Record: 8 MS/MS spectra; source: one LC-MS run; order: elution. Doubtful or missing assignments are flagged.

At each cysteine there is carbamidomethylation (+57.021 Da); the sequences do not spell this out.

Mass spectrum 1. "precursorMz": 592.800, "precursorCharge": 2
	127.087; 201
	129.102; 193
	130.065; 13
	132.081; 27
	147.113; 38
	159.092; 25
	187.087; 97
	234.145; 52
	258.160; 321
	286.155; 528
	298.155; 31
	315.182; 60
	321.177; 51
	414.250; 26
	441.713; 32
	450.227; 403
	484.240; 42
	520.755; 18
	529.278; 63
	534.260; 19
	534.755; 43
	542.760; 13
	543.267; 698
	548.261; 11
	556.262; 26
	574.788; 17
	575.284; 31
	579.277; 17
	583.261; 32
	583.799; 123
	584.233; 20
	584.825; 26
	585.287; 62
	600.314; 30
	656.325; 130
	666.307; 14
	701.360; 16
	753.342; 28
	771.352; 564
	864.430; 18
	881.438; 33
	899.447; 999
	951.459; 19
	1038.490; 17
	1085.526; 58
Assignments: 129.10 y1-H2O; 147.11 y1; 159.09 imm W; 234.15 y2; 258.16 a2; 286.16 b2; 315.18 internal-WK; 321.18 y3; 414.25 b3; 441.71 y8-NH3²⁺; 450.23 y8²⁺; 484.24 y4; 529.28 b4; 534.26 y9-H2O²⁺; 534.76 y9-NH3²⁺; 543.27 y9²⁺; 583.80 prec-H2O²⁺; 585.29 y5; 600.31 b5; 656.33 y6; 701.36 b6; 753.34 y7-H2O; 771.35 y7; 864.43 b7; 881.44 y8-H2O; 899.45 y8; 951.46 b8; 1038.49 b9; 1085.53 y9
Peptide call: VWKDATYSSK (confidence 99%)

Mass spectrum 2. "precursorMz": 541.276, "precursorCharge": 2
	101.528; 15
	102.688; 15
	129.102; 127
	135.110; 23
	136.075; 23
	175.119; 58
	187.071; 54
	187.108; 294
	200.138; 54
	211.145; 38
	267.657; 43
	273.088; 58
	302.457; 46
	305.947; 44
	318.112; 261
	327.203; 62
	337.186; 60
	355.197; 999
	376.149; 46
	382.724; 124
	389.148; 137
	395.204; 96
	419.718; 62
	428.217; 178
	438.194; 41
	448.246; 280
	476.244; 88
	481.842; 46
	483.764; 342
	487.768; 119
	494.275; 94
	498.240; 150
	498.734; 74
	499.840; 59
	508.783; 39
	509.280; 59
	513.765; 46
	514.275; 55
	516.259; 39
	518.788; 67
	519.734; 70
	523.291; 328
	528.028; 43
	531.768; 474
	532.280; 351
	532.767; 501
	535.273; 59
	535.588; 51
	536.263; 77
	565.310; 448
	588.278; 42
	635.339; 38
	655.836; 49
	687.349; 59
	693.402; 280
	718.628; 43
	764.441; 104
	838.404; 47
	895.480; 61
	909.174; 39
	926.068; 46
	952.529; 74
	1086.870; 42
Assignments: 136.08 imm Y; 175.12 y1; 187.07 b2; 200.14 internal-AK; 318.11 b3; 382.72 y7²⁺; 389.15 b4; 395.20 y3; 448.25 y8²⁺; 483.76 y9²⁺; 494.28 y4; 532.77 prec-NH3²⁺; 565.31 y5; 588.28 b6; 687.35 b7; 693.40 y6; 764.44 y7; 895.48 y8
Peptide call: DAMAKAVYGR (confidence 99%)

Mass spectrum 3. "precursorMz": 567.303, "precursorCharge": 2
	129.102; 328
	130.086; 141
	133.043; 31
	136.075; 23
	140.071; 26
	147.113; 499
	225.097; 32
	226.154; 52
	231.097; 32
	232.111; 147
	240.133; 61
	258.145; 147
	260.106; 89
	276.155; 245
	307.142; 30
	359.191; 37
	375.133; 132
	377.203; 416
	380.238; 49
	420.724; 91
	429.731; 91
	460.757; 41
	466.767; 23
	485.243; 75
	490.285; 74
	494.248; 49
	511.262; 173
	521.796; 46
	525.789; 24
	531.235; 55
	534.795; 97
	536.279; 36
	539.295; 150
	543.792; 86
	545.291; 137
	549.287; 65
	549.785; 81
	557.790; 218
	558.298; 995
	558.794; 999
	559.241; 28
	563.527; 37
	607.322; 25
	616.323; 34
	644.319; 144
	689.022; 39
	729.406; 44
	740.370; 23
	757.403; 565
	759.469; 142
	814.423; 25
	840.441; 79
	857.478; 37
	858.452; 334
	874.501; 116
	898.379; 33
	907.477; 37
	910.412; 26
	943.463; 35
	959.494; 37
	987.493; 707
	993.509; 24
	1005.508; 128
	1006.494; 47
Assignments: 129.10 y1-H2O; 130.09 y1-NH3; 133.04 a1; 147.11 y1; 231.10 internal-TE; 232.11 a2; 258.15 y2-H2O; 260.11 b2; 276.16 y2; 359.19 y3-H2O; 375.13 b3; 377.20 y3; 380.24 y6²⁺; 420.72 b7-H2O²⁺; 429.73 b7²⁺; 485.24 b8-H2O²⁺; 490.29 y4; 494.25 b8²⁺; 531.24 b4; 558.30 prec-H2O²⁺; 558.79 prec-NH3²⁺; 616.32 a5; 644.32 b5; 729.41 a6; 740.37 b6-NH3; 757.40 b6; 759.47 y6; 840.44 b7-H2O; 857.48 y7-NH3; 858.45 b7; 874.50 y7; 959.49 a8; 987.49 b8
Peptide call: CVDRIITEK (confidence 99%)

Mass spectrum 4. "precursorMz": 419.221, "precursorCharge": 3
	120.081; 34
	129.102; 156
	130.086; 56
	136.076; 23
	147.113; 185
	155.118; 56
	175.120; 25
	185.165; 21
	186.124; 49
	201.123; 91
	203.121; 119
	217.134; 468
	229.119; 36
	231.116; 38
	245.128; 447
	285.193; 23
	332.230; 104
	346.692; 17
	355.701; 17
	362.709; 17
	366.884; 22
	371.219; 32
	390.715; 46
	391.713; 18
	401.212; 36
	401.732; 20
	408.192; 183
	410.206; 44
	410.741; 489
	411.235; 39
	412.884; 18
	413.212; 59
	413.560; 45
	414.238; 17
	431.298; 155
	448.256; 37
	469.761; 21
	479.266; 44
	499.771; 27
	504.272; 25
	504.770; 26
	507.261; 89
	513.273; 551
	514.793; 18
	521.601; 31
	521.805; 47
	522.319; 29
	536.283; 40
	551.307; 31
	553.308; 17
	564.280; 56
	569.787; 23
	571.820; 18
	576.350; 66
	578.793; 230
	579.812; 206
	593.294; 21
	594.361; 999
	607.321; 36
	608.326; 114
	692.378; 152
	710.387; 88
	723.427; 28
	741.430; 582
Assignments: 175.12 y1; 203.12 a2; 231.12 b2; 413.21 y6²⁺; 469.76 y7²⁺; 504.27 y8-H2O²⁺; 504.77 y8-H2O²⁺ M+1; 513.27 y8²⁺; 569.79 y9-H2O²⁺; 578.79 y9²⁺
Peptide call: VMSLGRNWHR (confidence 98%)

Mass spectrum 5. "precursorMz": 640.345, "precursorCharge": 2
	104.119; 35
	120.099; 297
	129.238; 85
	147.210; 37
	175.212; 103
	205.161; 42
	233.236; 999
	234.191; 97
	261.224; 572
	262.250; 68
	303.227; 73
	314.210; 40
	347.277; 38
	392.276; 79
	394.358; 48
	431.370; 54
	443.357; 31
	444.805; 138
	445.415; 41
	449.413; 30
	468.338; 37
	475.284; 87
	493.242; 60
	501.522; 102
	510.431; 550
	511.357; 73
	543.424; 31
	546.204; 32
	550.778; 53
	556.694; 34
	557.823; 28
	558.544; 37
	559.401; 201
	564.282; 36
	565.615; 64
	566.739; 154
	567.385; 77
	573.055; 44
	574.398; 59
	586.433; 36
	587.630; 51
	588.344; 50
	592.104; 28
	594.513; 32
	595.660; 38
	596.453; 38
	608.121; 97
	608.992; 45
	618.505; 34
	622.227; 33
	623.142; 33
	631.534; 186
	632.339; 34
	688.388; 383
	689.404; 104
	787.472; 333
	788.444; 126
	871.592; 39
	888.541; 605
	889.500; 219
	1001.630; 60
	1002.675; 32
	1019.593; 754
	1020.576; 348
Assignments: 493.24 b4
Peptide call: FIMTVEQKQR (confidence 60%)

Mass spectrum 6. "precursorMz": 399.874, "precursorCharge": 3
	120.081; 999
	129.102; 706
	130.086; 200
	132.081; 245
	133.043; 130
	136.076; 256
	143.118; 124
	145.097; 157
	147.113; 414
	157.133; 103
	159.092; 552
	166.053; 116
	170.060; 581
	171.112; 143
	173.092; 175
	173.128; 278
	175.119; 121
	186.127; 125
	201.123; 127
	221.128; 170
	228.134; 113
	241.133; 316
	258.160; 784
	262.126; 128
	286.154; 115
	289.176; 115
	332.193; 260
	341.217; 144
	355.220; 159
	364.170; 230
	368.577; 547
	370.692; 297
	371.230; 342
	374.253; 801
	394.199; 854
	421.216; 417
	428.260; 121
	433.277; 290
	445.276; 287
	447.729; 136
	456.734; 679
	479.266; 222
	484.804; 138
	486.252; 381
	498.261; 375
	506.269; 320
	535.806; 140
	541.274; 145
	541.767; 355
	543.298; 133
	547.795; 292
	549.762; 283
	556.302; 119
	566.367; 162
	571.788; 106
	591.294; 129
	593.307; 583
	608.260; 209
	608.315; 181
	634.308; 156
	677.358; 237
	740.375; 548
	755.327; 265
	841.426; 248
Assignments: 120.08 imm F; 129.10 y1-H2O; 130.09 y1-NH3; 133.04 imm C(cam); 143.12 internal-VA-CO; 145.10 internal-AT-CO; 147.11 y1; 159.09 imm W; 171.11 internal-VA; 173.09 internal-AT; 201.12 y2-NH3; 258.16 a2; 286.15 b2; 370.69 y6²⁺; 394.20 prec-NH3³⁺; 421.22 y7²⁺; 433.28 y4; 447.73 y8-H2O²⁺; 456.73 y8²⁺; 506.27 y9²⁺; 593.31 y5; 740.38 y6; 841.43 y7
Peptide call: WVATFCSKAK (confidence 99%)
Further peaks fit a co-eluting peptide: ARCYGFLGQK/3 at m/z 400.54, with 332.19 y3; 445.28 y4; 608.26 b5; 755.33 b6

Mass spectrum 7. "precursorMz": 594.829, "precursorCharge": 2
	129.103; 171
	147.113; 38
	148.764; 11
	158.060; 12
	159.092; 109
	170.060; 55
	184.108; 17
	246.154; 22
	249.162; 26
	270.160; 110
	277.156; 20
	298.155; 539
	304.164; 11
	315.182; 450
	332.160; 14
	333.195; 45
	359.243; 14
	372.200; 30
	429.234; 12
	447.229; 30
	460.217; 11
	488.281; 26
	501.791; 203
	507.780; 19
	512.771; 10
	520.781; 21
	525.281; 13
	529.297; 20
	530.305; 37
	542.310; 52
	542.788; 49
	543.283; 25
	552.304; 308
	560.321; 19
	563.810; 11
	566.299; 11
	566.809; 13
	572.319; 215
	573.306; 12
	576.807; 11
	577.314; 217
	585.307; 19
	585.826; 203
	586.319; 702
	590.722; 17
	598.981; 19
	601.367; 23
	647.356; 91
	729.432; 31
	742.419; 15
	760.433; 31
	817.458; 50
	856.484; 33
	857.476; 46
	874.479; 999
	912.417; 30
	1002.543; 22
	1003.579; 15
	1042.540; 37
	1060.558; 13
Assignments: 129.10 y1-H2O; 147.11 y1; 159.09 imm W; 298.16 b2-NH3; 315.18 b2; 333.20 y2; 372.20 b3; 429.23 y8-NH3²⁺; 447.23 y3; 501.79 y9²⁺; 512.77 b9-H2O²⁺; 525.28 b5-NH3; 542.31 b5; 543.28 y4-NH3; 560.32 y4; 585.83 prec-H2O²⁺; 586.32 prec-NH3²⁺; 647.36 y5; 742.42 b7; 760.43 y6; 817.46 y7; 856.48 b8; 874.48 y8; 1042.54 b9
Peptide call: WKGGLSLNWK (confidence 99%)

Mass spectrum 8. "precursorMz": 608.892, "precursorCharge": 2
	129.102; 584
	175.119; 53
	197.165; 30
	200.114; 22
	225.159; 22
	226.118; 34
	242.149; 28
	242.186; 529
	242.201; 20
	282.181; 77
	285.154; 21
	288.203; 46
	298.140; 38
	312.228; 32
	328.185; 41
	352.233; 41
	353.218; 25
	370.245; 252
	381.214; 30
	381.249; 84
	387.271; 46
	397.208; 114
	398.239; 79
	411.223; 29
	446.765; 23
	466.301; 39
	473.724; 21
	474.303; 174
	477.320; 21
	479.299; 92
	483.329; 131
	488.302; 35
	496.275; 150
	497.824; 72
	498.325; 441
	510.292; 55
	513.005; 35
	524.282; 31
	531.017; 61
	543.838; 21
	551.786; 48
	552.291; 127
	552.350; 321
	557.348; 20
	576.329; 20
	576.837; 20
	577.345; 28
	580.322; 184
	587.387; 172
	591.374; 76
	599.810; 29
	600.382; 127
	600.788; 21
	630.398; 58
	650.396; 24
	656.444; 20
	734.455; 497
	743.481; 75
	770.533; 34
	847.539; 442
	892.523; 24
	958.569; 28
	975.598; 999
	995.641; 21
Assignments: 175.12 y1; 225.16 b2-NH3; 242.15 internal-QI; 242.19 b2; 288.20 y2; 352.23 b3-H2O; 353.22 b3-NH3; 370.25 b3; 387.27 y3; 466.30 b4-NH3; 474.30 y4; 479.30 y8-H2O²⁺; 483.33 b4; 488.30 y8²⁺; 543.84 y9-NH3²⁺; 552.35 y9²⁺; 587.39 y5; 600.38 prec-NH3²⁺; 630.40 b5; 734.46 y6; 743.48 b6; 847.54 y7; 958.57 y8-NH3; 975.60 y8
Peptide call: LKQIFLSVLR (confidence 99%)

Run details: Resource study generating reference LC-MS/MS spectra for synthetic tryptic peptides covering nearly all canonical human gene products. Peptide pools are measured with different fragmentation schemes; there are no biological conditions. Experimental condition: run type: standard. The technique used to fragment the peptides was HCD. Source: synthetic peptides.